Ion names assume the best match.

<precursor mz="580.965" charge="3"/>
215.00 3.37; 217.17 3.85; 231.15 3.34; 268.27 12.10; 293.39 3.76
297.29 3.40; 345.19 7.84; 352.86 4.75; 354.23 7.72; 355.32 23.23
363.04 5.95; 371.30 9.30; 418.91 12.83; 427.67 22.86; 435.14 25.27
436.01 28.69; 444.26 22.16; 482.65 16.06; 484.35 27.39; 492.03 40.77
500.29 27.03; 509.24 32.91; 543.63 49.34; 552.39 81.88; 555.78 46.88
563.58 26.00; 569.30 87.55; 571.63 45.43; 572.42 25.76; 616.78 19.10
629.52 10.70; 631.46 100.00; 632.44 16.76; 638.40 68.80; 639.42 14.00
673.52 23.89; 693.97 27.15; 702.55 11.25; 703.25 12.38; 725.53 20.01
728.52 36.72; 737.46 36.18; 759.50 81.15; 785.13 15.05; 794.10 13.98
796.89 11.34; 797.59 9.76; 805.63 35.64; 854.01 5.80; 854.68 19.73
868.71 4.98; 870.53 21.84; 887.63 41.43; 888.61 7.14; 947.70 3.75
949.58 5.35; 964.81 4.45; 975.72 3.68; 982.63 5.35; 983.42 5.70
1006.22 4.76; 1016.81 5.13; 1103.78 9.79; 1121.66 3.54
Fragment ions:
| m/z | ion |
|---|---|
| 268.27 | y2 or b2 |
| 355.32 | y3 |
| 418.91 | b7-H2O++ |
| 427.67 | b7++ |
| 444.26 | y7++ |
| 484.35 | y4 |
| 492.03 | b8++ |
| 509.24 | y8++ or b4 |
| 552.39 | y9++ |
| 555.78 | b9++ |
| 616.78 | y10++ |
| 629.52 | b10++ |
| 631.46 | y5 |
| 632.44 | y5 isotope |
| 638.40 | b5 |
| 639.42 | b5 isotope |
| 673.52 | y11++ |
| 693.97 | b11++ |
| 725.53 | b6 |
| 728.52 | b12-H2O++ or y12-H2O++ |
| 737.46 | y12++ or b12++ |
| 759.50 | y6 |
| 785.13 | b13-H2O++ |
| 794.10 | b13++ |
| 805.63 | y13++ |
| 870.53 | y7-NH3 |
| 887.63 | y7 |
| 888.61 | y7 isotope |
| 982.63 | b8 |
Call: MK(+8.01)QLESEQQFESLK(+8.01) (99%)
Calculated mass: 1739.8735 Da | Bond coverage: 11 of 13 | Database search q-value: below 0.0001 | Taxon: Staphylococcus aureus | Observed mass: 1739.873 Da | Order taken from the database: K2-Q3, S12-L13

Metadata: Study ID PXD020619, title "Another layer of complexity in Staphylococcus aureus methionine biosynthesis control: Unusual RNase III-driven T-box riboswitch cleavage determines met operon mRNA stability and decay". Sample from Staphylococcus aureus subsp. aureus str. Newman. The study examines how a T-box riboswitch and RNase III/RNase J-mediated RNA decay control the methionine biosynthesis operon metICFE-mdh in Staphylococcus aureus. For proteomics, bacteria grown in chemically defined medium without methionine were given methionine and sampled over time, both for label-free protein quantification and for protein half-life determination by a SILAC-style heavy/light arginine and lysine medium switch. Conditions of this sample: strain: Newman; material: cells; medium: chemically defined medium without methionine; treatment: methionine addition after methionine deprivation; dose: 10 mM methionine. The proteins were cleaved with trypsin. Fragment m/z values are accurate only to about 0.5.